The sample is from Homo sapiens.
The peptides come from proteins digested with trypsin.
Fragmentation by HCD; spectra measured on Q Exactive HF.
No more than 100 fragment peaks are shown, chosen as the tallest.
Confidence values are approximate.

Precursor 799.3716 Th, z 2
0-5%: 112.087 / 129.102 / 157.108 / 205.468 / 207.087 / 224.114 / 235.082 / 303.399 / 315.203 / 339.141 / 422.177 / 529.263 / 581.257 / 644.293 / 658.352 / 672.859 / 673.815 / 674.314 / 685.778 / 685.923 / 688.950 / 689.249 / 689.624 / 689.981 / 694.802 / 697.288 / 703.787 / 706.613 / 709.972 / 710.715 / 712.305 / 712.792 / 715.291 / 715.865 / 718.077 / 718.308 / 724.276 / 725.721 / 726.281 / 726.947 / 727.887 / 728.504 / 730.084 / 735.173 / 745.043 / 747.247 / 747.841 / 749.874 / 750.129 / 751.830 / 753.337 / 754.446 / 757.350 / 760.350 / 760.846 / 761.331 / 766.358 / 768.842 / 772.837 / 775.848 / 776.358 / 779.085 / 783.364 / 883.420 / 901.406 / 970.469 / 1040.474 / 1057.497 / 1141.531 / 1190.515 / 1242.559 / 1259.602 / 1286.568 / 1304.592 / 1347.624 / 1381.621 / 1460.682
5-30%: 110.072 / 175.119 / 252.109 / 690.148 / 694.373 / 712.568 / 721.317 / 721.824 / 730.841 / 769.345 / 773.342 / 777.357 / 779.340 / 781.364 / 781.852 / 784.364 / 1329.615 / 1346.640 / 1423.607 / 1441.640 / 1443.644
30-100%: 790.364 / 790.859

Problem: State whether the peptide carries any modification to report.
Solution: No.

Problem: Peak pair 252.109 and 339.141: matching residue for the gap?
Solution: The peaks are 87.032 apart, matching serine (S) with residue mass 87.032.

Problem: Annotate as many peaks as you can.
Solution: 175.119 y(1) | 970.469 y(9) | 1057.497 y(10) | 529.263 y(10)^2 | 1259.602 y(12) | 1346.640 y(13) | 673.815 y(13)^2 | 1460.682 y(14) | 730.841 y(14)^2 | 252.109 b(2) | 339.141 b(3) | 715.291 b(7) | 1423.607 b(14) | 712.305 b(14)^2 | 157.108 y(1)-H2O | 1040.474 y(10)-NH3 | 1141.531 y(11)-NH3 | 1242.559 y(12)-NH3 | 1329.615 y(13)-NH3 | 1443.644 y(14)-NH3 | 721.824 y(14)-H2O^2 | 235.082 b(2)-NH3 | 422.177 b(4)-H2O | 697.288 b(7)-H2O | 703.787 b(14)-NH3^2 | 224.114 a(2) | 790.364 parent-H2O^2 | 790.859 parent-NH3^2 | 110.072 immonium H | 112.087 immonium R-NH3 | 674.314 y(13)^2 iso1

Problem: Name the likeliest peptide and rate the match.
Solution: HNSTTSSTSSGGYRR - high, 99%

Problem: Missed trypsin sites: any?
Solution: Yes, 1: after R14.